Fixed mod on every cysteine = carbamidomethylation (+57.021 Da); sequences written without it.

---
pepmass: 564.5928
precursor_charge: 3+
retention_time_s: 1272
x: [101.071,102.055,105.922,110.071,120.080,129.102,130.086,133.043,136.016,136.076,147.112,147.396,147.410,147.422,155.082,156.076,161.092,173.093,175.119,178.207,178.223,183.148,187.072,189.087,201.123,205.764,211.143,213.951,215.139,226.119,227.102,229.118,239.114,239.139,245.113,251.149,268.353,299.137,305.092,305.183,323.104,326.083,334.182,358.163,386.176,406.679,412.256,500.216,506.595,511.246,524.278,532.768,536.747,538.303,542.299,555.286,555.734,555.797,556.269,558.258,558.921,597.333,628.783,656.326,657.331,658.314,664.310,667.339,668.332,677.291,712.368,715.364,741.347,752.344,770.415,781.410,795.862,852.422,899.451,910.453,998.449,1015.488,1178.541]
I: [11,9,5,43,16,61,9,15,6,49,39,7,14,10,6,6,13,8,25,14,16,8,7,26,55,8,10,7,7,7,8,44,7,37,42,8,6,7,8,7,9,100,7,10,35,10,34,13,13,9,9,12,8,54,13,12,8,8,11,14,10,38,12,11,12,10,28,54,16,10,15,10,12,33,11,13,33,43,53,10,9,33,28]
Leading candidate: TSSTHYYGQETYVR [high, 99%]
Molecular formula: C74H106N20O26
Error: -1.3 ppm
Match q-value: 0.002
Annotation: 538.30 -> y4, 667.34 -> y5, 136.08 -> imm. Y, 110.07 -> imm. H, 852.42 -> y7, 795.86 -> y13++, 1015.49 -> y8, 752.34 -> y12++, 1178.54 -> y9, 189.09 -> b2, 175.12 -> y1, 668.33 -> y5 iso1, 161.09 -> a2, 101.07 -> imm. Q, 558.92 -> prec-NH3+++, 658.31 -> y10++, 677.29 -> b6, 102.06 -> imm. E, 998.45 -> y8-NH3

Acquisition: The sample: run type: standard; material: synthetic tryptic peptide pool. MS2 spectra: HCD, acquired on Orbitrap Fusion ETD. Sample: chemically synthesised peptides.